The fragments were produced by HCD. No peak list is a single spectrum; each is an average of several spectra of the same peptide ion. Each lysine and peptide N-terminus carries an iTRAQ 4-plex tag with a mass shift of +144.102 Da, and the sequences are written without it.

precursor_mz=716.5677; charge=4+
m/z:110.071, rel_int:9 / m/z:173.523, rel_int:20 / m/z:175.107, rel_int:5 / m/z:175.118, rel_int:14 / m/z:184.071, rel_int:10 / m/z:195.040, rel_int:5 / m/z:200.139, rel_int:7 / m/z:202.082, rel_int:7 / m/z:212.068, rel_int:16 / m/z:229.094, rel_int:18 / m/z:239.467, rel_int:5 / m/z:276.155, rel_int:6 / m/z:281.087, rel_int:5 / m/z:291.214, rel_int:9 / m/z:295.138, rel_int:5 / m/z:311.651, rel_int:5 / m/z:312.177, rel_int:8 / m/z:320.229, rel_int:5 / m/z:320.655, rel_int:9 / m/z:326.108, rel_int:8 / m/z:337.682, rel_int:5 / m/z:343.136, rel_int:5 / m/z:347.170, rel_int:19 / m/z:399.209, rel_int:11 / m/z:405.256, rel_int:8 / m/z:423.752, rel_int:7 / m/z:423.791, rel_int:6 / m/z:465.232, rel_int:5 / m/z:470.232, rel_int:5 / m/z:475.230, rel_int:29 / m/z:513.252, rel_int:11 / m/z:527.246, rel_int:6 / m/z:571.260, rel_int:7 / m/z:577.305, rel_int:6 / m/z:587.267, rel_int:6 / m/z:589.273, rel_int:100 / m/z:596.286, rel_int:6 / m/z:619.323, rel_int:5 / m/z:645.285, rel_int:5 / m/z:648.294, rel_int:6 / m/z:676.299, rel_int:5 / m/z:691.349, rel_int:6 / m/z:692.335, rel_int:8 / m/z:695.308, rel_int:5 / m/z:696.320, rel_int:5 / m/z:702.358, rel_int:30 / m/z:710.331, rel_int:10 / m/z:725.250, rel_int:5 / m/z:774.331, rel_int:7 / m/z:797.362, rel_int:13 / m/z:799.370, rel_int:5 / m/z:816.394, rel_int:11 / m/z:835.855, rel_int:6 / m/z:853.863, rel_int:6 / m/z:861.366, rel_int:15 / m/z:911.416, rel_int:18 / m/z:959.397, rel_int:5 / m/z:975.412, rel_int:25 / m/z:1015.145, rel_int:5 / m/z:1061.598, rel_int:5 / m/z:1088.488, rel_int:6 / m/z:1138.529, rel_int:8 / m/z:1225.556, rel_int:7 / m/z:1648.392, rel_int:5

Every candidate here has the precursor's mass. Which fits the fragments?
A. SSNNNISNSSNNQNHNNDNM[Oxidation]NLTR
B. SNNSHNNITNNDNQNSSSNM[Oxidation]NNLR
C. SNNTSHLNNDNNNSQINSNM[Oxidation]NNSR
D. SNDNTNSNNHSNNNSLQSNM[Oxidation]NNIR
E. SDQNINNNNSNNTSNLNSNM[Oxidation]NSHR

E (SDQNINNNNSNNTSNLNSNM[Oxidation]NSHR).

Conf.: 99%
Fragment ions:
Imm-H 110.071
y(1) 175.118
internal NS-H2O 184.071
internal NS 202.082
internal NN 229.094
y(2) 312.177
internal NNN 343.136
b(2) 347.170
y(3) 399.209
internal QNIN 470.232
b(3) 475.230
y(4) 513.252
b(4)-H2O 571.260
b(4) 589.273
y(5)-CH4SO 596.286
y(11) 2+ 645.285
b(5) 702.358
y(6)-CH4SO 710.331
y(6) 774.331
y(7)-CH4SO 797.362
b(6)-NH3 799.370
b(6) 816.394
y(7) 861.366
y(8)-CH4SO 911.416
y(8) 975.412
y(9) 1088.488
y(10)-CH4SO 1138.529
y(11)-CH4SO 1225.556